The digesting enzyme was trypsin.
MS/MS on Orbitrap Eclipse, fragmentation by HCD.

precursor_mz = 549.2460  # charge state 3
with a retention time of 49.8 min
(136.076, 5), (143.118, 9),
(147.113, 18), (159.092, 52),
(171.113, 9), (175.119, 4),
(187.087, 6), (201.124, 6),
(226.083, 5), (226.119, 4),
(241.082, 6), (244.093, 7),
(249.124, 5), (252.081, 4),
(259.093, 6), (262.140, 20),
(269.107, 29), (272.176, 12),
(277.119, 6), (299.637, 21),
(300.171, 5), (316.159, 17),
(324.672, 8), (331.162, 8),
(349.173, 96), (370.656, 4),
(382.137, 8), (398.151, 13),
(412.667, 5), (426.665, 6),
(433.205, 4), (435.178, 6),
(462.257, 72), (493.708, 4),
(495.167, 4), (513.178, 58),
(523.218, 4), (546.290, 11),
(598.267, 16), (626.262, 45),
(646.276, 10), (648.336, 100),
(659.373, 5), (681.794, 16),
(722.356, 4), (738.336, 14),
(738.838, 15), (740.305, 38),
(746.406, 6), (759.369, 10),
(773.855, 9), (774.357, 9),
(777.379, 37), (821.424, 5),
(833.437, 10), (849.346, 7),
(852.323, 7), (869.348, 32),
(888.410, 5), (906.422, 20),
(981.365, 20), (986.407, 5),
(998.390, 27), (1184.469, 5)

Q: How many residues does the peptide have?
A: It contains 13 residues.

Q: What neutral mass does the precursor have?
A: 1644.716 Da. Working: subtract the proton mass 1.00728 from the m/z, then multiply by 3.

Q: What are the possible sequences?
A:
#1 MHEDINEEWISDK (very high)

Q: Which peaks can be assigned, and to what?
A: 147.113 = y1, 262.140 = y2, 349.173 = y3, 462.257 = y4, 648.336 = y5, 324.672 = y5++, 777.379 = y6, 906.422 = y7, 269.107 = b2, 398.151 = b3, 513.178 = b4, 626.262 = b5, 740.305 = b6, 370.656 = b6++, 869.348 = b7, 435.178 = b7++, 998.390 = b8, 1184.469 = b9, 331.162 = y3-H2O, 316.159 = y5-NH3++, 759.369 = y6-H2O, 888.410 = y7-H2O, 495.167 = b4-H2O, 852.323 = b7-NH3, 426.665 = b7-NH3++, 981.365 = b8-NH3, 598.267 = a5, 201.124 = IS internal, 226.083 = NE-H2O internal, 241.082 = EE-H2O internal, 244.093 = NE internal, 259.093 = EE internal, 272.176 = WI-CO internal, 300.171 = WI internal, 382.137 = HED internal, 159.092 = imm. W

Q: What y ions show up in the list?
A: y1, y2, y3, y4, y5, y6 and y7.

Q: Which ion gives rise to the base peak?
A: m/z 648.336 = y5; the last 5 residues (WISDK), charge 1+.

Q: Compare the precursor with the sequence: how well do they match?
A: The theoretical value, m/z 549.2436, yields a relative error of +4.4 ppm.

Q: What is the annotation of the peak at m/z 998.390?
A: The ion at m/z 998.390 is b8, corresponding to the first 8 residues (MHEDINEE), charge 1+.